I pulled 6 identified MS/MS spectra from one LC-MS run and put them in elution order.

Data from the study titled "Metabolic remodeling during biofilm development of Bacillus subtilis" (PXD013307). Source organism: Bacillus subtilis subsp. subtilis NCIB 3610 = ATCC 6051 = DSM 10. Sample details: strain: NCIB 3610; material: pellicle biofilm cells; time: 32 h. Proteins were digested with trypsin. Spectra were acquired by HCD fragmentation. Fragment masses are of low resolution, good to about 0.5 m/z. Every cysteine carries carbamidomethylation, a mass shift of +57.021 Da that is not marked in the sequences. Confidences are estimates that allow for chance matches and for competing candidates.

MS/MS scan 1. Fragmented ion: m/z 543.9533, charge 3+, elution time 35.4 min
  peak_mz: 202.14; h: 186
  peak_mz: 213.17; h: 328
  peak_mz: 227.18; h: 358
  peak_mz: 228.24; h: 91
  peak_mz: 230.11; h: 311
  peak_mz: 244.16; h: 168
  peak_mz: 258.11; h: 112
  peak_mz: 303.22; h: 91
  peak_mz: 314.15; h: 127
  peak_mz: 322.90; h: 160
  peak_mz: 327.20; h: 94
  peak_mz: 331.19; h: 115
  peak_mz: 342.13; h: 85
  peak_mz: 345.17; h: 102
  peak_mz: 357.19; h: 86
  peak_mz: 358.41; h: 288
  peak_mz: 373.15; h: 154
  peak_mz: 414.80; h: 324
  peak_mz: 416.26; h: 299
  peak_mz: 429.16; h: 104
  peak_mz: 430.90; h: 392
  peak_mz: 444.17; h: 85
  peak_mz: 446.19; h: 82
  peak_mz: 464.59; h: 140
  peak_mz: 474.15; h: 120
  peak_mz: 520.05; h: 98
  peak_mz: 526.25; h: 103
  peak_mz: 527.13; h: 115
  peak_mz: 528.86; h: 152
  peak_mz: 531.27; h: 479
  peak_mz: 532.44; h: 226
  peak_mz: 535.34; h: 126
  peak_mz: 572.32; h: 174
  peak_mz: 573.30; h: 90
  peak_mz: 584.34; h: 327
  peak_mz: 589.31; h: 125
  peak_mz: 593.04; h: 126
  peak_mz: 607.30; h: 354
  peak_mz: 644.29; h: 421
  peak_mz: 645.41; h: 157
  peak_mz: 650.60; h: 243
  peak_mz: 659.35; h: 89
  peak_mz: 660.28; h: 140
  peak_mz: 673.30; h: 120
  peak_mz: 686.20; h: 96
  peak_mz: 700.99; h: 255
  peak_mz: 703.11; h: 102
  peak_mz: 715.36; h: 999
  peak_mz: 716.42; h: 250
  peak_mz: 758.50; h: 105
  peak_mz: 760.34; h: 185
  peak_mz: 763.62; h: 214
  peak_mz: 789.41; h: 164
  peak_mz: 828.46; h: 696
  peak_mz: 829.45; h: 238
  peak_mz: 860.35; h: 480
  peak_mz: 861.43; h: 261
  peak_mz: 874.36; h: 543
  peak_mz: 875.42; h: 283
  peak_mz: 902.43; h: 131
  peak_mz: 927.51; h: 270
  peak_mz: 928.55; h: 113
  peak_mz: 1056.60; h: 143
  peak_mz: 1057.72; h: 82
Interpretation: NDTDQEVIAIDIKR
ID confidence: 0.99
Mods: none; Calculated monoisotopic mass: 1628.8370 Da; Error: +0.7 ppm
Matched peaks:
y6	715.36
y7	828.46
y4	531.27
y5	644.29
y7(2+)	414.80
b2	230.11
y3	416.26
y6(2+)	358.41
y8	927.51
y12(2+)	700.99
y6 isotope	716.42
y11(2+)	650.60
y7 isotope	829.45
y4 isotope	532.44
y5(2+)	322.90
y5 isotope	645.41
y9(2+)	528.86
y9	1056.60
y8(2+)	464.59
y10(2+)	593.04
b3	331.19
y8 isotope	928.55
y13(2+)	758.50
b6	703.11
b6-17	686.20
y2	303.22
y9 isotope	1057.72
b4	446.19

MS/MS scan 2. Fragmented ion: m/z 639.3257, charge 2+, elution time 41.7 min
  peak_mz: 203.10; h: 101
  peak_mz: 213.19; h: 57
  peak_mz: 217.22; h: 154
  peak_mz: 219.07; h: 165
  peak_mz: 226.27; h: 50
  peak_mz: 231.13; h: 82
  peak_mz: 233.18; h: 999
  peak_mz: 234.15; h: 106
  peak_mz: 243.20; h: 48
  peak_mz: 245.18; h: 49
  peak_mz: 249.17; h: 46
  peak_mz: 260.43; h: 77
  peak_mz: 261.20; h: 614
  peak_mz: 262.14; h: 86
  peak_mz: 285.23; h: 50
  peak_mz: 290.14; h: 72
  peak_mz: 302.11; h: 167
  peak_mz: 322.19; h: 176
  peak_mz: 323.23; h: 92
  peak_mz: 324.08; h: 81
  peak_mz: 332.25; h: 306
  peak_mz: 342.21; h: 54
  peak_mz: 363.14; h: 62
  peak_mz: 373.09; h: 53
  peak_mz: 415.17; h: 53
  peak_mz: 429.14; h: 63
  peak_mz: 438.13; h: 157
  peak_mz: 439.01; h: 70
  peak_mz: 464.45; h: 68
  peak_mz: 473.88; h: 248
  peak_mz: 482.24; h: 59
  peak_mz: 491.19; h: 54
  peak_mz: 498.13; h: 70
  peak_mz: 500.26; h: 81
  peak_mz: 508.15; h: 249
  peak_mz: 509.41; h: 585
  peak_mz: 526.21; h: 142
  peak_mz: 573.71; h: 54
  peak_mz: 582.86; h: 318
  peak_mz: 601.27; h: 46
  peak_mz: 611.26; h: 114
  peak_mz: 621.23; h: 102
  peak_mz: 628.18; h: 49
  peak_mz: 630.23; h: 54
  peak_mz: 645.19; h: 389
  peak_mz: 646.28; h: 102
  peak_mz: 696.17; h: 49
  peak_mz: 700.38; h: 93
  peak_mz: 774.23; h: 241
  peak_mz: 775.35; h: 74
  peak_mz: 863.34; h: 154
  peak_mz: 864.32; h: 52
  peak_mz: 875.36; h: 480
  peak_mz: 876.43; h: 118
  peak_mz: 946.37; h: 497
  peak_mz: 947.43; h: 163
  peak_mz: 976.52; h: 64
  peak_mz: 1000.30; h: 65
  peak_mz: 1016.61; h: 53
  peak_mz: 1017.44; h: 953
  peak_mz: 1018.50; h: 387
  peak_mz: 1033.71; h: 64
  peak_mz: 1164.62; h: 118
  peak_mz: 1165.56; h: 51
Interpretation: LFAATEHWFR
ID confidence: 0.99
Mods: none; Calculated monoisotopic mass: 1276.6353 Da; Error: +1.2 ppm
Matched peaks:
a2	233.18
y8	1017.44
b2	261.20
y8(2+)	509.41
y7	946.37
y6	875.36
y4	645.19
y8 isotope	1018.50
y9(2+)	582.86
b3	332.25
y3	508.15
y7(2+)	473.88
y5	774.23
y2	322.19
y7 isotope	947.43
y6(2+)	438.13
y6 isotope	876.43
y9	1164.62
y4 isotope	646.28
y8-18(2+)	500.26
y5 isotope	775.35
y8-17	1000.30
precursor-18(2+)	630.23
y3-17	491.19
y9 isotope	1165.56
y4-17	628.18
b2-18	243.20

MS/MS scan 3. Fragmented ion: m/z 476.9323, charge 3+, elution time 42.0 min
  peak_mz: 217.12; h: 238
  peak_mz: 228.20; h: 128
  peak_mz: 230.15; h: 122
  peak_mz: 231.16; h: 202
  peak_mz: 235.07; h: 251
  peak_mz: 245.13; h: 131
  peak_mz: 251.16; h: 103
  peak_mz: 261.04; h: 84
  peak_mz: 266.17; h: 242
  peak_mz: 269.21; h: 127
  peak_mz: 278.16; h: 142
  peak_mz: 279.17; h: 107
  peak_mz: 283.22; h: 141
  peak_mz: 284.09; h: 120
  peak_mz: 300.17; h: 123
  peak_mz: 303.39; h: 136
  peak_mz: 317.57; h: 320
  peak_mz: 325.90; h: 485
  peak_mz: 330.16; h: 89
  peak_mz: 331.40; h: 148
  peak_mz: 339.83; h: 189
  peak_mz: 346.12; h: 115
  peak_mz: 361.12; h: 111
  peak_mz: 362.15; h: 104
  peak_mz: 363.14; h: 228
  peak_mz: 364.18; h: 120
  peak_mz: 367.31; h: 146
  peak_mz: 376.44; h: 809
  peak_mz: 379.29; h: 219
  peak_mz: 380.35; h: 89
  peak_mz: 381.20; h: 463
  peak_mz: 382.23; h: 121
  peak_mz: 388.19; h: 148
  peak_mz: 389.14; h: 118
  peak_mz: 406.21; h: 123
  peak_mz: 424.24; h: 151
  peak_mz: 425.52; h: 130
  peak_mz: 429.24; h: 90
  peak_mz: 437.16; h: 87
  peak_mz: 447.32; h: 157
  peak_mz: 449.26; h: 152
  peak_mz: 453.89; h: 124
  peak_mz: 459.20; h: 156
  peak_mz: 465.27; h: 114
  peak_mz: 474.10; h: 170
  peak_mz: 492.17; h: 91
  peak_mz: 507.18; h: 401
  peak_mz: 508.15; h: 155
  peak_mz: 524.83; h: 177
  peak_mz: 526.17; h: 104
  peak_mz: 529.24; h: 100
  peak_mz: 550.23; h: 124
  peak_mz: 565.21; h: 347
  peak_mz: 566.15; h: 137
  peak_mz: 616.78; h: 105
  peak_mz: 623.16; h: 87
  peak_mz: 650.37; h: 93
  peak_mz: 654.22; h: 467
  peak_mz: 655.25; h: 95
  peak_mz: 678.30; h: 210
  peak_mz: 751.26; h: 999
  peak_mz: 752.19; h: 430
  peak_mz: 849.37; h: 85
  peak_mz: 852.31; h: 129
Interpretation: KHLWLPFTQMK
ID confidence: 0.99
Mods: none; Calculated monoisotopic mass: 1427.7748 Da; Error: +0.2 ppm
Matched peaks:
y6	751.26
y6(2+)	376.44
y5	654.22
y6 isotope	752.19
y4	507.18
b4	565.21
b6-18(2+) or b3	379.29
b5	678.30
b5(2+)	339.83
y4 isotope	508.15
b6(2+) or y3-18	388.19
y2	278.16
b4(2+)	283.22
b4 isotope	566.15
y3	406.21
b3-18	361.12
y5 isotope	655.25
y2-17	261.04

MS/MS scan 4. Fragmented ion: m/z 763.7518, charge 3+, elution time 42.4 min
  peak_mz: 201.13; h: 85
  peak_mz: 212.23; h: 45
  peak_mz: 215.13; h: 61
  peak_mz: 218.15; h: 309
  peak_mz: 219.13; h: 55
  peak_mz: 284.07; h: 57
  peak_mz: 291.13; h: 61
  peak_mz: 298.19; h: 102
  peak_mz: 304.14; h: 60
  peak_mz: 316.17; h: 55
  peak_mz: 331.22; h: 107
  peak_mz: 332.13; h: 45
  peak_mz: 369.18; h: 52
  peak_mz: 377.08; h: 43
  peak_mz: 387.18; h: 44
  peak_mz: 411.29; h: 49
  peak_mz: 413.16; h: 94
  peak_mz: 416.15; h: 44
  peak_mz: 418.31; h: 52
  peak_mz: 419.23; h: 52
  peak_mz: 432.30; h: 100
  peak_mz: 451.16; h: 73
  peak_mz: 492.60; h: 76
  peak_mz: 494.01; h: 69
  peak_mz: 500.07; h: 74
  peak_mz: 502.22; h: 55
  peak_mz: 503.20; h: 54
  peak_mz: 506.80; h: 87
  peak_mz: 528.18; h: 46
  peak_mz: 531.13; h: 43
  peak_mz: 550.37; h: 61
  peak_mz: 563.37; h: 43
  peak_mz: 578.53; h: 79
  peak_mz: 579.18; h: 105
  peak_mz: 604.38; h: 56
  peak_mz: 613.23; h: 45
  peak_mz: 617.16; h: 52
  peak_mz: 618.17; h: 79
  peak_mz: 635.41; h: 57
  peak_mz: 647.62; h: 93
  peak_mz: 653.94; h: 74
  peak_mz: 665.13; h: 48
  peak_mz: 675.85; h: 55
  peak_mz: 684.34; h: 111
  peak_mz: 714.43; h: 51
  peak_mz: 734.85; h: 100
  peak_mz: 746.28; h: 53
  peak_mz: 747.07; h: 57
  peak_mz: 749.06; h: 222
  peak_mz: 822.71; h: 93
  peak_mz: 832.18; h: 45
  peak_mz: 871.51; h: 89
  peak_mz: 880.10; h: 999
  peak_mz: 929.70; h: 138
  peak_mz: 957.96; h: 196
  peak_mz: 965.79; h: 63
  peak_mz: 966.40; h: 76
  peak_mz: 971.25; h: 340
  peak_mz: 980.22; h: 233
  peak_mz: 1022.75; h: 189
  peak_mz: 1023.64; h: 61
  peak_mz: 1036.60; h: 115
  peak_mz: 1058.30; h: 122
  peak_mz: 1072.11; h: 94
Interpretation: RRPGIIVGYSGPNEFDVTIAK
ID confidence: 0.99
Mods: none; Calculated monoisotopic mass: 2288.2277 Da; Error: +2.6 ppm
Matched peaks:
b16(2+)	880.10
b18-18(2+)	971.25
y2	218.15
b18(2+) or y19-18(2+)	980.22
b14(2+)	749.06
b17(2+)	929.70
y20-18(2+)	1058.30
y9 or b19(2+)	1036.60
b13(2+)	684.34
y3	331.22
b11(2+)	579.18
y4	432.30
b20(2+)	1072.11
b15(2+)	822.71
b9(2+)	506.80
y2-17	201.13
b10(2+)	550.37
b5-17	563.37

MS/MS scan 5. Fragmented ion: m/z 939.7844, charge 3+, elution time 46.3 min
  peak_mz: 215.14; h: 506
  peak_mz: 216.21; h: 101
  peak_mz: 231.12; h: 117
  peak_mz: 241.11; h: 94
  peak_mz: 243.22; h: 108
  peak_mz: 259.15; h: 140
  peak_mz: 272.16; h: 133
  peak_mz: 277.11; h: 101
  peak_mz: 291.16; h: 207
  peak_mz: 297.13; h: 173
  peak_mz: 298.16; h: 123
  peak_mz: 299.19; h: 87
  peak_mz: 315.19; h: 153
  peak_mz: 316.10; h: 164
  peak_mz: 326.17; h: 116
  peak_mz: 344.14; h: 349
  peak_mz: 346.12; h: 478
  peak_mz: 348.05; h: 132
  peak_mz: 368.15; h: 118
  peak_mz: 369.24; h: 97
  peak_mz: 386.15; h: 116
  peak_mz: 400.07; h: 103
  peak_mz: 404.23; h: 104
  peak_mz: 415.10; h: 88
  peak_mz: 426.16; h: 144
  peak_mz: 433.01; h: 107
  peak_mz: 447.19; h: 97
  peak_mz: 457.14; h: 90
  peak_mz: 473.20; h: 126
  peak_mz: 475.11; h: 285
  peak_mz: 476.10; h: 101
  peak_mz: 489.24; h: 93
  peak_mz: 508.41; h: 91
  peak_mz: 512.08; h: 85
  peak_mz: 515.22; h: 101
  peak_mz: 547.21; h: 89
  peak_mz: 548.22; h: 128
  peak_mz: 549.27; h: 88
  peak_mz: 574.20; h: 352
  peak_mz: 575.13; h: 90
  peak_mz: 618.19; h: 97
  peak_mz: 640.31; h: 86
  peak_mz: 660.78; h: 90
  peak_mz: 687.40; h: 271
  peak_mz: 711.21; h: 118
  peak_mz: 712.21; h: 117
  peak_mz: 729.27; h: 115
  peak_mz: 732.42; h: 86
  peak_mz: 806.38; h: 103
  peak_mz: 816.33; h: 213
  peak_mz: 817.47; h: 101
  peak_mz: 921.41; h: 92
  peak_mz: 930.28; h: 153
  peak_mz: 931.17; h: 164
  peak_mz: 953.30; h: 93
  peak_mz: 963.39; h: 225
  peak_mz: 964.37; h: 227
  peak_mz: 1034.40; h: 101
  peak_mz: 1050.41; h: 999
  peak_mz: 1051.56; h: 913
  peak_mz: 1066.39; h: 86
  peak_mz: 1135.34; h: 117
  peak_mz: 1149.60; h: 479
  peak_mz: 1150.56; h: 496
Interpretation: TLAFISDREGDAAQLYIM(ox)STEGGEAR
ID confidence: 0.90
Mods: oxidation on M18; Calculated monoisotopic mass: 2816.3287 Da; Error: +1.0 ppm
Matched peaks:
b19(2+)	1050.41
b2	215.14
y20(3+) or b14-18(2+)	729.27
y8	806.38
y6	618.19
y9	953.30
y5	489.24
y4-17 or b4-18	415.10
y10	1066.39

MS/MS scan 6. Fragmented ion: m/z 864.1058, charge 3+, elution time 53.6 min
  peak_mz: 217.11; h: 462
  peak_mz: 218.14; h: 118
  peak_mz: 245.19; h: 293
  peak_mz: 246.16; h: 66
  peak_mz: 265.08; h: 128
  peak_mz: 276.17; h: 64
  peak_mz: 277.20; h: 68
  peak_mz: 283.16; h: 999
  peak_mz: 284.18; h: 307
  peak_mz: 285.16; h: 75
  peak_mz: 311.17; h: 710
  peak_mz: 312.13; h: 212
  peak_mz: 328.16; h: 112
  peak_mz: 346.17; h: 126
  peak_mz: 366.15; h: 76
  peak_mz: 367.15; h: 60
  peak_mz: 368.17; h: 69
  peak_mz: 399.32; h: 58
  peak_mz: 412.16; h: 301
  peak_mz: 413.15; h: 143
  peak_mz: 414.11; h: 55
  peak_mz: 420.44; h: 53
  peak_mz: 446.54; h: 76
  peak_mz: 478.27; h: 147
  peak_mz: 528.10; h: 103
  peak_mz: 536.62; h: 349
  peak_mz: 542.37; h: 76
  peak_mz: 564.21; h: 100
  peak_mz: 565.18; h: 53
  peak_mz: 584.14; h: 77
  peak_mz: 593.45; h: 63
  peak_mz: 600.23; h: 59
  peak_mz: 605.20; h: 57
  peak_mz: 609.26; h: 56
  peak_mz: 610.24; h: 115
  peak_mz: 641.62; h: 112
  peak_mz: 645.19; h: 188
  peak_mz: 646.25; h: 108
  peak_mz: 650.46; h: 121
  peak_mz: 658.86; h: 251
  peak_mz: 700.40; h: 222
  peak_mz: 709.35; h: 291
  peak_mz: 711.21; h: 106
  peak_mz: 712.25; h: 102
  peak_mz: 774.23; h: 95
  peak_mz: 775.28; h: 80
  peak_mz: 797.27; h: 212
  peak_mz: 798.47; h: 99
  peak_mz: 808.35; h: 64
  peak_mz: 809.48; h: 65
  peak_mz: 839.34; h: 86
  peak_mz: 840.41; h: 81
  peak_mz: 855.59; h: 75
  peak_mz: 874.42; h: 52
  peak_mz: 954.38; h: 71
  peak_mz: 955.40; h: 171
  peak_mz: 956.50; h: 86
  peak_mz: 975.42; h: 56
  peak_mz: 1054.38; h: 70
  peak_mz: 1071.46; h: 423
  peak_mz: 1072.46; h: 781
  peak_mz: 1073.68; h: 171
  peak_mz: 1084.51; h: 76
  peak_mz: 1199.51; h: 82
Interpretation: LYALHQLADDSTGYNMPAVLELR
ID confidence: 0.90
Mods: none; Calculated monoisotopic mass: 2589.2897 Da; Error: +2.3 ppm
Matched peaks:
b6-17	709.35
y6	700.40
y7	797.27
b7	839.34
b2	277.20
b7(2+)	420.44